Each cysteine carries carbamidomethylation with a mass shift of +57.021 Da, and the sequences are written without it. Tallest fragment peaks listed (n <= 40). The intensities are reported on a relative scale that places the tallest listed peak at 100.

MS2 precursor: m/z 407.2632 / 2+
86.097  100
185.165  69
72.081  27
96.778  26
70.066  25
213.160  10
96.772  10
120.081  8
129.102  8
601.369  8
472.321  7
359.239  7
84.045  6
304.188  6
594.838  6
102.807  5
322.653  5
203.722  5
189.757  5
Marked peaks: {"y3": 359.239, "y4": 472.321, "y5": 601.369, "b2": 213.160, "a2": 185.165, "imm(V)": 72.081, "imm(E-H2O)": 84.045, "imm(L/I)": 86.097}
Assignment: LVEIALR (confidence 0.95)
Chemical formula: C37H68N10O10; Protein: Methionine import system permease protein MetP (metP, O32168); Position in protein: 112-118; Taxon: Bacillus subtilis; Stretches of unproven order: L1-V2, A5-R7

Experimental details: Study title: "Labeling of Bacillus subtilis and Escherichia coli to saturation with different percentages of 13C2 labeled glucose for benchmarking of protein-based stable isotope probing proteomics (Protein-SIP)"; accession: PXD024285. The study covers Escherichia coli and Bacillus subtilis subsp. subtilis 6051-HGW. Sample conditions: strain: ATCC 6051; material: cells; medium: Bacillus minimal medium with glucose; treatment: glucose-2-13C labeling; dose: 0% 13C2 glucose (natural abundance). The digesting enzyme was trypsin. Which instrument and fragmentation? Q Exactive Plus and HCD.